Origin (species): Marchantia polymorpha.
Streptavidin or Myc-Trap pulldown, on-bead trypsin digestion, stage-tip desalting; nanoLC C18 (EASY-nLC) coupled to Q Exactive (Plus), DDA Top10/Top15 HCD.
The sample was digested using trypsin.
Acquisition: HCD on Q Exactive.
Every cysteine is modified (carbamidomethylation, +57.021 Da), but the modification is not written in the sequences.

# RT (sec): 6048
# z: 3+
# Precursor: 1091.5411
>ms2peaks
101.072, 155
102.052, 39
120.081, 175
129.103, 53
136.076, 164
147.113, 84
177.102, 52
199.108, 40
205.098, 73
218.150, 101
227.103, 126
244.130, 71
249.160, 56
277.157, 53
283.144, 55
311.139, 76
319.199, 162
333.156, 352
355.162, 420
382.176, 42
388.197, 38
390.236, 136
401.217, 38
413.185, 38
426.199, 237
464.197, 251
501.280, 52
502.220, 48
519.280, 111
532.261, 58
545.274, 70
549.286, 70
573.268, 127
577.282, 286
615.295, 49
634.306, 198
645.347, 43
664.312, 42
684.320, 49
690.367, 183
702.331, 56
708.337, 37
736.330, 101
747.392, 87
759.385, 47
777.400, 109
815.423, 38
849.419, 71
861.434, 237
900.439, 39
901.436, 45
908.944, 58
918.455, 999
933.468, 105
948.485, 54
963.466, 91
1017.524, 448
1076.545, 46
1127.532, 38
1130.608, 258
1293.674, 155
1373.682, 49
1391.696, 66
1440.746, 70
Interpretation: GFQMILSGELDSLP(ox)EQAFYLVGNIDEATAK (confident)
Chemical formula: C146H226N34O49S
Calculated monoisotopic mass: 3271.5959 Da
Bond coverage: 22 of 29
Protein: ATP synthase subunit beta, chloroplastic (atpB, P06284)
Position in protein: 455-484
Neutral mass: 3271.601 Da
Stretches of unproven order: G1-F2, G8-E9, D11-L13, P14-A17
Matched peaks: 147.113 -> y1 | 218.150 -> y2 | 319.199 -> y3 | 390.236 -> y4 | 519.280 -> y5 | 634.306 -> y6 | 747.392 -> y7 | 861.434 -> y8 | 918.455 -> y9 | 1017.524 -> y10 | 1130.608 -> y11 | 1293.674 -> y12 | 1440.746 -> y13 | 205.098 -> b2 | 333.156 -> b3 | 464.197 -> b4 | 577.282 -> b5 | 690.367 -> b6 | 777.400 -> b7 | 963.466 -> b9 | 1076.545 -> b10 | 1391.696 -> b13 | 129.103 -> y1-H2O | 900.439 -> y9-H2O | 901.436 -> y9-NH3 | 759.385 -> b7-H2O | 1373.682 -> b13-H2O | 177.102 -> a2 | 549.286 -> a5 | 244.130 -> internal ATA | 249.160 -> internal YL-CO | 277.157 -> internal YL | 283.144 -> internal FY-CO | 311.139 -> internal FY | 382.176 -> internal AFY | 101.072 -> Imm-Q | 120.081 -> Imm-F | 136.076 -> Imm-Y